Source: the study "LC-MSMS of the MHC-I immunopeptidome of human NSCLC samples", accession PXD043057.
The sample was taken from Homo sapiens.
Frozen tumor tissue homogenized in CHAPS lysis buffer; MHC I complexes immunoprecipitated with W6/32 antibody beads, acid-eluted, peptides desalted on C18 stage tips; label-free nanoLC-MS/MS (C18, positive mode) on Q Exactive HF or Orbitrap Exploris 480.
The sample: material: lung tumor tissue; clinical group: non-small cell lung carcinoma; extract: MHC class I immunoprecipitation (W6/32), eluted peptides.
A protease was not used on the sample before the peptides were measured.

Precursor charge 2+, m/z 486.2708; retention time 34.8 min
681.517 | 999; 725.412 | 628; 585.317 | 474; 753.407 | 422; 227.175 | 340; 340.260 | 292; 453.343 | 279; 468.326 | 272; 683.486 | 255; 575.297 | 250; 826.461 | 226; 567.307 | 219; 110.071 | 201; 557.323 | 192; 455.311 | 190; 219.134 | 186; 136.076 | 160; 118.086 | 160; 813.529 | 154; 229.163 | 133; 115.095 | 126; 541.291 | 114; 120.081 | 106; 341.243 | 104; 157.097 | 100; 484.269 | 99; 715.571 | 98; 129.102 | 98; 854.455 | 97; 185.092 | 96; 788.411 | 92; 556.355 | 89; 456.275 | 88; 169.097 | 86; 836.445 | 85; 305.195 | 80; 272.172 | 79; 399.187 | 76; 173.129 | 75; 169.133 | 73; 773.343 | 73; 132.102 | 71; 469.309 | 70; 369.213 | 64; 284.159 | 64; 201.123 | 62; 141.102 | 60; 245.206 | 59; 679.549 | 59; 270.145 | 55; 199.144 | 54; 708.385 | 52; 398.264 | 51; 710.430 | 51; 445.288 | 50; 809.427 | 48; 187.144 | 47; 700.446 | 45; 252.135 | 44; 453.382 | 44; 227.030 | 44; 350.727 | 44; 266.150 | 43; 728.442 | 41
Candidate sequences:
* RPMVTPATV | high
Molecular formula: C42H74N12O12S | Error: +0.1 ppm | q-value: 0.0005 | Source protein: Nucleoprotein TPR (TPR, P12270) | Position in protein: 1698-1706 | Species: Homo sapiens | Observed mass: 970.527 Da
Assigned peaks: 118.086 (y1+) | 219.134 (y2+) | 484.269 (b4+) | 585.317 (b5+) | 753.407 (b7+) | 854.455 (b8+) | 201.123 (y2-H2O+) | 369.213 (y4-H2O+) | 567.307 (b5-H2O+) | 284.159 (b5-H2O++) | 836.445 (b8-H2O+) | 456.275 (a4+) | 557.323 (a5+) | 725.412 (a7+) | 826.461 (a8+) | 252.135 (internal TPA-H2O) | 270.145 (internal TPA)